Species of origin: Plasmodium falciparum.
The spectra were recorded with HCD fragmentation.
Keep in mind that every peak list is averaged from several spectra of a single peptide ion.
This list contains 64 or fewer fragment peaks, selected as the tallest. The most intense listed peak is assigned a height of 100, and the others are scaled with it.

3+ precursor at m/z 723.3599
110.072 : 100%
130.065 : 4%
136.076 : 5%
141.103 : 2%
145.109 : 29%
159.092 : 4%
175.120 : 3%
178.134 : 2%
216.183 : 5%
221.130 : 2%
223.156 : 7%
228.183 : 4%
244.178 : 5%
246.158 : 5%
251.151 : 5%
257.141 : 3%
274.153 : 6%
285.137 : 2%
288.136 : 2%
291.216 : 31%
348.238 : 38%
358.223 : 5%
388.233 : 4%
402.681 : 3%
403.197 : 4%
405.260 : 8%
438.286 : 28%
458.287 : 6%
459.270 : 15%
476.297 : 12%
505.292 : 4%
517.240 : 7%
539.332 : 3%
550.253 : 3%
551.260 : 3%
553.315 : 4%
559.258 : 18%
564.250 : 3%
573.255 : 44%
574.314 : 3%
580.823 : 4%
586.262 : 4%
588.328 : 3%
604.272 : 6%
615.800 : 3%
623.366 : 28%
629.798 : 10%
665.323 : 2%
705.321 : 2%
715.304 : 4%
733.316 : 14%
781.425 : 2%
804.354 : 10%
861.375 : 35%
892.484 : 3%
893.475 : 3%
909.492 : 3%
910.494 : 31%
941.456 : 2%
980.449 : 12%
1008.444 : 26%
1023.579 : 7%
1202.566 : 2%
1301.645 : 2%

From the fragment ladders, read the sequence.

For precursor m/z 723.3599 and charge 3+: neutral mass 2167.058 Da.

y-ion series, C-terminus onward, starting at 19.018 (water plus a proton):
y1 291.216: +272.198 = K(+144.10)
y2 348.238: +57.022 = G
y3 476.297: +128.059 = Q
y4 623.366: +147.069 = F
y6 910.494: +287.128 = a gap consistent with M + R, or T + W
y7 1023.579: +113.085 = L/I
Spacing between the final y ion and MH+: 1144.49 = a gap, not read here

In the b series, reading runs from the N-terminus and begins at a proton (1.007):
b1 274.153: +273.146 = E with the terminal +144.10
b2 403.197: +129.044 = E
b3 517.240: +114.043 = N
b4 604.272: +87.032 = S
b5 733.316: +129.044 = E
b6 804.354: +71.038 = A
b7 861.375: +57.021 = G
b8 1008.444: +147.069 = F

From b 1008.444, y 1023.579 and the neutral mass: 137.05 = H

Together the steps give (itraq4)-EENSEAGFHL<287.128>FQGK(itraq4), with each open stretch written as its mass. Read L as L or I.

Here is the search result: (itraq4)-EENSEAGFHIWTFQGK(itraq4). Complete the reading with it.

WT accounts for the 287.128 gap (calc. 287.127).
Its calculated mass is 2167.058 Da, and the precursor gives 2167.058.

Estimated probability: 99%
Peak labels: 110.072 is immonium H, 145.109 is cleaved tag, 159.092 is immonium W, 223.156 is int HI-CO, 246.158 is a1, 251.151 is int HI, 257.141 is int FH-CO, 274.153 is b1, 285.137 is int FH, 288.136 is int WT, 291.216 is y1, 348.238 is y2, 403.197 is b2, 458.287 is y3-H2O, 459.270 is y3-NH3, 476.297 is y3, 517.240 is b3, 564.250 is b9-H2O++, 573.255 is b9++, 580.823 is y8++, 586.262 is b4-H2O, 604.272 is b4, 623.366 is y4, 629.798 is b10++, 705.321 is a5, 715.304 is b5-H2O, 733.316 is b5, 804.354 is b6, 861.375 is b7, 892.484 is y6-H2O, 893.475 is y6-NH3, 910.494 is y6, 980.449 is a8, 1008.444 is b8, 1023.579 is y7